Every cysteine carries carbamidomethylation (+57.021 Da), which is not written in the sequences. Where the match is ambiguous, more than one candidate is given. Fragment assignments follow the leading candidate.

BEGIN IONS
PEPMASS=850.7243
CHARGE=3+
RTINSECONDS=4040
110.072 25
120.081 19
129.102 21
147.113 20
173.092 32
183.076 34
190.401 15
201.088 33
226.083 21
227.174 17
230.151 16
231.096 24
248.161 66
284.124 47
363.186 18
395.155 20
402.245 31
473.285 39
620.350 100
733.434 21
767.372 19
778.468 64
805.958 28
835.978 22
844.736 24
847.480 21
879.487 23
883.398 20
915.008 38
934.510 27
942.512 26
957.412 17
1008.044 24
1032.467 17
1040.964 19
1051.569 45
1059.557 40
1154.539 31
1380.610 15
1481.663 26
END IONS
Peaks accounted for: 402.245 y4; 473.285 y5; 620.350 y6; 733.434 y7; 847.480 y8; 1380.610 y12; 1481.663 y13; 883.398 y15^2+; 1154.539 y20^2+; 226.083 b2-NH3; 767.372 b7-H2O; 957.412 b16-NH3^2+; 110.072 H immonium; 120.081 F immonium
Likeliest peptide: QNDISINHFTCDEENIFAAVGR
Probability correct: 90%
Next best: -
Modified residues: only the fixed ones | Monoisotopic mass: 2549.1605 Da | Mass error: -3.7 ppm | Matched intensity: 35% | Bond coverage: 9 of 21 | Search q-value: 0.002 | Protein match: WD repeat-containing protein 41 (Wdr41, Q3UDP0) | Taxon: Mus musculus | Precursor neutral mass: 2549.151 Da | Residues the ladder does not order: Q1-N2, D3-N7, H8-F9, C11-E14, A19-R22

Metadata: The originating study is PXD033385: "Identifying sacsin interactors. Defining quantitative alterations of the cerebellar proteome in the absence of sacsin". The study covers Homo sapiens and Mus musculus. Experimental condition: strain: C57BL/6; material: cerebellum; genotype: wild type; extract: whole tissue lysate (8 M urea); method: Orbitrap Exploris 480. Proteins were proteolysed with trypsin. The fragments were produced by HCD.